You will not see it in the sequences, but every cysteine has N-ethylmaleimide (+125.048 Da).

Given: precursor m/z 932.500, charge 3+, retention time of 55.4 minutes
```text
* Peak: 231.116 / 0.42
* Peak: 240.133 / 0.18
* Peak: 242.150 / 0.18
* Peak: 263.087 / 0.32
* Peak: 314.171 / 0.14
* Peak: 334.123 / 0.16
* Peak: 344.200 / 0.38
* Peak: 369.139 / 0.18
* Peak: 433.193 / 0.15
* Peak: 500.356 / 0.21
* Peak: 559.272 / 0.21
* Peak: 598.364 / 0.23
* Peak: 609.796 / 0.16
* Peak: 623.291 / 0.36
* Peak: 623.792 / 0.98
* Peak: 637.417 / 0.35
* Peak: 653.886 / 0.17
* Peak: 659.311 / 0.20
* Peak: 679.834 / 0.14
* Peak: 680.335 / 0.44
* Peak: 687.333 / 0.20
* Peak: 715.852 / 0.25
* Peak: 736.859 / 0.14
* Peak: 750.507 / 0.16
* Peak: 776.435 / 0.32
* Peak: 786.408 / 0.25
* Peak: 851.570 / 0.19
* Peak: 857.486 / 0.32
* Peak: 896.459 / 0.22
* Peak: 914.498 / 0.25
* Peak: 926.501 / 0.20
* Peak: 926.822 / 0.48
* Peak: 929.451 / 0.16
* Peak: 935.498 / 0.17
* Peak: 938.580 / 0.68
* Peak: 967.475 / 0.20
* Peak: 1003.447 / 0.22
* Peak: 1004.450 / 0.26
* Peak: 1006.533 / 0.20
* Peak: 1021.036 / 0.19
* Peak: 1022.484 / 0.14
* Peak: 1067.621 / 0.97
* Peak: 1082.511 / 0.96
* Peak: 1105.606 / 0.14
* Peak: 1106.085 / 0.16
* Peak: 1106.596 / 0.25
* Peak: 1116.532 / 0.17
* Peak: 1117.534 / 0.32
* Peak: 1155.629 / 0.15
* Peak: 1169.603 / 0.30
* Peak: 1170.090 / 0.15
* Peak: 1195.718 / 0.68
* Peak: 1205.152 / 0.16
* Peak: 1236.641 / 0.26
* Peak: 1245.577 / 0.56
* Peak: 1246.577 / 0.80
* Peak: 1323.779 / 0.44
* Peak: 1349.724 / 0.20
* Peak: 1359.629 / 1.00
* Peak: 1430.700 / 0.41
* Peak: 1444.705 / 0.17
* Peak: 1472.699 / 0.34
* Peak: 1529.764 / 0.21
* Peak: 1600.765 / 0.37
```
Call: [Gln->pyro-Glu]-QLEDGRTLADYNIQKESTLHLVLR
Confidence: 0.50
Lower-ranked matches: [Gln->pyro-Glu]-QLEDGRTLADYNIQKESTLHLVIR (0.50)
Observed mass: 2794.478 Da
Peak annotations for the leading candidate: 242.150 is internal-IQ, 500.356 is y4, 598.364 is y10²⁺, 623.291 is b11²⁺, 637.417 is y5, 653.886 is y11-NH3²⁺, 736.859 is b13²⁺, 750.507 is y6, 857.486 is y14²⁺, 896.459 is b8, 926.501 is precursor-H2O³⁺, 926.822 is precursor-NH3³⁺, 929.451 is b16²⁺, 938.580 is y8, 967.475 is b9, 1067.621 is y9, 1082.511 is b10, 1155.629 is y20-NH3²⁺, 1195.718 is y10, 1245.577 is b11, 1246.577 is b11+i, 1323.779 is y11, 1359.629 is b12, 1444.705 is a13, 1472.699 is b13, 1600.765 is b14

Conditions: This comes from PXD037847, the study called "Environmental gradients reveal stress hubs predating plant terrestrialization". The sample: organism: Mesotaenium endlicherianum; medium: Woods Hole medium; time: 23 days growth; setting: 22 °C, 70-80 µmol photons m-2 s-1. Enzymatic digestion was performed using trypsin. How were the spectra acquired? On Q Exactive HF, using HCD.